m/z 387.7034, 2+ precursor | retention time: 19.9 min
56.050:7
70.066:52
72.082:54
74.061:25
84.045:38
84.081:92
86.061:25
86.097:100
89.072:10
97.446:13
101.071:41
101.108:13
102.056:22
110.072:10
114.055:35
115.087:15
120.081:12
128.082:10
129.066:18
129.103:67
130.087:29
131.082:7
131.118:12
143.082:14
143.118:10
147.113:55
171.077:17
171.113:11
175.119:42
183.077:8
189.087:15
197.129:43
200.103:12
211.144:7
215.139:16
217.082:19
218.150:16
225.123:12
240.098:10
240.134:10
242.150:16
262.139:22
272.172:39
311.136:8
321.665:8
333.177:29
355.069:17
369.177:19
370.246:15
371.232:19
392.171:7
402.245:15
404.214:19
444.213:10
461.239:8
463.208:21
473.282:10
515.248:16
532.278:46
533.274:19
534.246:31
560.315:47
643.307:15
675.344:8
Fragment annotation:
147.113 y1
218.150 y2
333.177 y3
461.239 y4
532.278 y5
129.103 y1-18
130.087 y1-17
444.213 y4-17
515.248 y5-17
225.123 b2-18
102.056 a1
215.139 a2
84.045 immonium E-18
84.081 immonium K-17
86.097 immonium L/I
101.071 immonium Q
101.108 immonium K
Candidates, best first:
#1 ELAQDAK (firm, 98%)
Molecular formula: C32H55N9O13 | Precursor mass error: +0.4 ppm | Explained intensity: 41% | Cleavages seen: 5 of 6 | Protein's organism: Mus musculus | Measured neutral mass: 773.392 Da

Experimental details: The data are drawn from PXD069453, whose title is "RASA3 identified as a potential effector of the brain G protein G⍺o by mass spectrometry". The material is from Mus musculus. Conditions of this sample: material: whole brain lysate immunoprecipitate; treatment: anti-Gαo IP, GTPγS; dose: 100 µM nucleotide; extract: gel plug in-gel tryptic digest. Enzymatic digestion was performed using trypsin. The instrument was Q Exactive Plus, and the fragmentation method was HCD.